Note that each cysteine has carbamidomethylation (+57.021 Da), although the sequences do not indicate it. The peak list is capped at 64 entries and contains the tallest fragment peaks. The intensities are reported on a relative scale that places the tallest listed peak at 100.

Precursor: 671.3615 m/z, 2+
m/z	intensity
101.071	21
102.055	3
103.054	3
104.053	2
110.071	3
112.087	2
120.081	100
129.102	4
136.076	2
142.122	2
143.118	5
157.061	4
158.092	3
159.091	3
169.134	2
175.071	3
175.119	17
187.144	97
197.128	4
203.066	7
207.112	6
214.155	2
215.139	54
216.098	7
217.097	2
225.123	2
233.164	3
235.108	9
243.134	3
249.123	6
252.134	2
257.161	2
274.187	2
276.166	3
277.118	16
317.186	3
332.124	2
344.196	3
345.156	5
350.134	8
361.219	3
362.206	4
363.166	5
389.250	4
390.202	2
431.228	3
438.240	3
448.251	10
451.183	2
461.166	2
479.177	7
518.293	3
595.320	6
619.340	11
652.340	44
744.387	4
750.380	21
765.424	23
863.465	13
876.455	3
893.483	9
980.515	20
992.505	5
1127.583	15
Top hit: TLFSQLGFSSVR
Assignment confidence: 0.99
Not ruled out: none close
Mods: none; Chemical formula: C61H96N16O18; Mass error: -0.3 ppm; Share of listed intensity explained: 76%; Cleavages seen: 10 of 11; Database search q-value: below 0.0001; Protein's organism: Aliivibrio salmonicida; Neutral mass: 1340.708 Da
Ions assigned: y1 +R = 175.12, y2 +V = 274.19, y3 +S = 361.22, y4 +S = 448.25, y5 +F = 595.32, y6 +G = 652.34, y7 +L = 765.42, y8 +Q = 893.48, y9 +S = 980.52, y10 +F = 1127.58, b2 +TL = 215.14, b3 +F = 362.21, y1-17 = 158.09, y2-17 = 257.16, y8-18(2+) = 438.24, b2-18 = 197.13, b3-18 = 344.20, b4-18 = 431.23, b8-18 = 876.46, a2 = 187.14, int SS-18 = 157.06, int SS = 175.07, int FS-28 = 207.11, int SQ = 216.10, int FS-18 = 217.10, int FS = 235.11, int FSQ-18 = 345.16, int FSQ = 363.17, imm. Q = 101.07, imm. R-17 = 112.09, imm. F = 120.08
Looks chimeric with: SDFEIMTELTR (2+), giving b2 = 203.07, y2 = 276.17, b3 = 350.13, y3 = 389.25, b4 = 479.18, y4 = 518.29, y5 = 619.34, y6 = 750.38, y7 = 863.47, y8 = 992.51

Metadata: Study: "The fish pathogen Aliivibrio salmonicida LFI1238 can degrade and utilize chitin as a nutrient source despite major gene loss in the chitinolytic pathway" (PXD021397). The sample originates from Aliivibrio salmonicida LFI1238. Recorded for this sample: strain: LFI1238; medium: minimal medium with 1% beta-chitin as sole carbon source; time: mid-exponential phase. The digesting enzyme was trypsin. Instrument: Q Exactive, HCD.